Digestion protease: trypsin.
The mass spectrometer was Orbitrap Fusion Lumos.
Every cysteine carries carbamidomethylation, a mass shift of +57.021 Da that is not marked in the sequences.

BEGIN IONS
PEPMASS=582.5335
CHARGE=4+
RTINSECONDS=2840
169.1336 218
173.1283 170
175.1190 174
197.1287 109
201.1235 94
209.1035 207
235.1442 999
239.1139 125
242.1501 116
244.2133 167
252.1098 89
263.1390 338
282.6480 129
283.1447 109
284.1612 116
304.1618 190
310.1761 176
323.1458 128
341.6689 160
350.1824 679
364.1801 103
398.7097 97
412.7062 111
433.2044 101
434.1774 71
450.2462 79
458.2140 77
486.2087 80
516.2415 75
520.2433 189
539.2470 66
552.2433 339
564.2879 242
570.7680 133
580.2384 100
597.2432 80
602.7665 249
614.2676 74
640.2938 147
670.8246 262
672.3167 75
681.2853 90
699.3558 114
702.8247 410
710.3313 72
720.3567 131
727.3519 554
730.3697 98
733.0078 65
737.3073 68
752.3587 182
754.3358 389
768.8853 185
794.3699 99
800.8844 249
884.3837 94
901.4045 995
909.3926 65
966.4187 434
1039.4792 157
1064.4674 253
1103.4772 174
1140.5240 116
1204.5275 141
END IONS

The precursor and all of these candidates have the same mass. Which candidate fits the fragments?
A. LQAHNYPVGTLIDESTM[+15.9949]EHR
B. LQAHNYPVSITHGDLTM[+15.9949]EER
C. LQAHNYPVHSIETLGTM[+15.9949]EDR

B fits best.

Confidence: almost certain, 99%
Marked peaks: y1 at 175.12; b2 at 242.15; b5++ at 282.65; internal PVS at 284.16; y2 at 304.16; internal AHN at 323.15; b6++ at 364.18; b7++ at 412.71; y3 at 433.20; b4 at 450.25; internal AHNY at 486.21; y4-CH4SO at 516.24; y9-CH4SO++ at 520.24; y9++ at 552.24; b5 at 564.29; y10-CH4SO++ at 570.77; y4 at 580.24; y10++ at 602.77; y12-CH4SO++ at 670.82; y17+++ at 672.32; y5 at 681.29; a6 at 699.36; y12++ at 702.82; b6-NH3 at 710.33; y13-CH4SO++ at 720.36; b6 at 727.35; y6-CH4SO at 730.37; y13++ at 752.36; y14-CH4SO++ at 768.89; y6 at 794.37; y14++ at 800.88; y7 at 909.39; y8 at 966.42; y9-CH4SO at 1039.48; y9 at 1103.48; y10-CH4SO at 1140.52; y10 at 1204.53